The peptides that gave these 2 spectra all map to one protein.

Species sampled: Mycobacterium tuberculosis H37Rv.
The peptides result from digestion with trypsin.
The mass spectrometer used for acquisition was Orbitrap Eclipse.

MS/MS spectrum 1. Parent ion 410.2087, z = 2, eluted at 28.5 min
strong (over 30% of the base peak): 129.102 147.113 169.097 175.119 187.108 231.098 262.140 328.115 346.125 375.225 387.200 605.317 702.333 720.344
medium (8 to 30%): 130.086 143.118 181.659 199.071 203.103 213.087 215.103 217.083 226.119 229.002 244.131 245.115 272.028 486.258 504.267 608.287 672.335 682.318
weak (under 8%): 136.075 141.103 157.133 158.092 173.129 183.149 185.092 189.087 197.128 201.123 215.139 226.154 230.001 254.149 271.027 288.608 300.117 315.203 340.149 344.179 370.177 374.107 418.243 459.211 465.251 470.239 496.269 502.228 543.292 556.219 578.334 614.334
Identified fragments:
m/z 147.113: y1+
m/z 262.140: y2+
m/z 375.225: y3+
m/z 504.267: y4+
m/z 605.317: y5+
m/z 720.344: y6+
m/z 215.103: b2+
m/z 129.102: y1-H2O+
m/z 130.086: y1-NH3+
m/z 244.131: y2-H2O+
m/z 245.115: y2-NH3+
m/z 486.258: y4-H2O+
m/z 702.333: y6-H2O+
m/z 187.108: a2+
m/z 189.087: int DT-CO
m/z 199.071: int DT-H2O
m/z 203.103: int TE-CO
m/z 213.087: int TE-H2O
m/z 217.083: int DT
m/z 231.098: int TE
m/z 328.115: int DTE-H2O
m/z 344.179: int TEI
m/z 346.125: int DTE
m/z 459.211: int DTEI
ID: VDTEIDK
P(correct): 99%

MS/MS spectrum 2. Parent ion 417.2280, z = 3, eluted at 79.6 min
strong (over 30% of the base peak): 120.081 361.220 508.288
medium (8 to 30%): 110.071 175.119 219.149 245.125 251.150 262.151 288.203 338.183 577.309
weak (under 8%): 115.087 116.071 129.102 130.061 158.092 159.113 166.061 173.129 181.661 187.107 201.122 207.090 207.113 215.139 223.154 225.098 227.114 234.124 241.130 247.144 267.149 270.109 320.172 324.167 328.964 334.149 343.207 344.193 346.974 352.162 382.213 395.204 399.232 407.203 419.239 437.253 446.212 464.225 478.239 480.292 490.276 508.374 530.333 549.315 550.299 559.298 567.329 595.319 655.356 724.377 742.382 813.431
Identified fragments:
m/z 175.119: y1+
m/z 262.151: y2+
m/z 361.220: y3+
m/z 655.356: y5+
m/z 813.431: y7+
m/z 251.150: b2+
m/z 338.183: b3+
m/z 437.253: b4+
m/z 508.288: b5+
m/z 595.319: b6+
m/z 742.382: b7+
m/z 158.092: y1-NH3+
m/z 245.125: y2-NH3+
m/z 343.207: y3-H2O+
m/z 344.193: y3-NH3+
m/z 320.172: b3-H2O+
m/z 419.239: b4-H2O+
m/z 490.276: b5-H2O+
m/z 577.309: b6-H2O+
m/z 724.377: b7-H2O+
m/z 223.154: a2+
m/z 480.292: a5+
m/z 567.329: a6+
m/z 159.113: int SV-CO
m/z 187.107: int SV
m/z 219.149: int FV-CO
m/z 225.098: int HS
m/z 247.144: int FV
m/z 324.167: int HSV
m/z 395.204: int HSVA
m/z 110.071: H immonium
m/z 120.081: F immonium
ID: IHSVASFFVSR
P(correct): 99%

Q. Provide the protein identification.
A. Transaldolase (tal, P9WG33).

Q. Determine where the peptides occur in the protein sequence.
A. IHSVASFFVSR (199-209), VDTEIDK (210-216).

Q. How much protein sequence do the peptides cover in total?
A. 5% of the sequence (18 out of 373 residues).